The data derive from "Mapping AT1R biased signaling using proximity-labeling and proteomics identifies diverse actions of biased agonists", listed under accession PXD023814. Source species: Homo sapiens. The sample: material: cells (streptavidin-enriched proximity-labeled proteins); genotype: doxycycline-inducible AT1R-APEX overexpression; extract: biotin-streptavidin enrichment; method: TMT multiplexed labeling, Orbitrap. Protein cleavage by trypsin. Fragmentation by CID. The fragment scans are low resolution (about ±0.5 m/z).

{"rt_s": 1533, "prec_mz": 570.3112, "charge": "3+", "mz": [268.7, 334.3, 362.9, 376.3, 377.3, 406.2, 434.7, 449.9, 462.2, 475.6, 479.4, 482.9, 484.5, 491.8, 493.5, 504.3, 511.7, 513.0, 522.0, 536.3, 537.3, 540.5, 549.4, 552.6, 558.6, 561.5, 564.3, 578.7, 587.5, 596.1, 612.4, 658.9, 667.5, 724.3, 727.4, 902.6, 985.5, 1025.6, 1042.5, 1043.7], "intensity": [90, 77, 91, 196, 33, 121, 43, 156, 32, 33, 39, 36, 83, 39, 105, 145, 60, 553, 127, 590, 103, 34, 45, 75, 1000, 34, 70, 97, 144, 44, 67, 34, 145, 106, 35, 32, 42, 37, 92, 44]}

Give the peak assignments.
376.3: y1
536.3: y2
268.7: y2²⁺
334.3: y3²⁺
724.3: y4
362.9: y4²⁺
406.2: y5²⁺
434.7: y6²⁺
491.8: y7²⁺
549.4: y8²⁺
612.4: b4
727.4: b5
449.9: b7²⁺
985.5: b8
493.5: b8²⁺
1042.5: b9
522.0: b9²⁺
587.5: b10²⁺
667.5: b11²⁺
484.5: b8-H2O²⁺
1025.6: b9-NH3
513.0: b9-H2O²⁺
564.3: prec-H2O³⁺
377.3: y1 isotope
537.3: y2 isotope
1043.7: b9 isotope

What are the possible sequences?
[+229.1629]-ALVVDNGSGMC[+57.0215]K[+229.1629]
Estimated confidence: 0.99

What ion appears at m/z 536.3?
m/z 536.3 corresponds to y2, i.e. the last 2 residues (CK), charge 1+.

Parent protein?
Actin, cytoplasmic 1 (ACTB, P60709), residues 7 to 18; the same sequence is also encoded elsewhere (other genes: 1).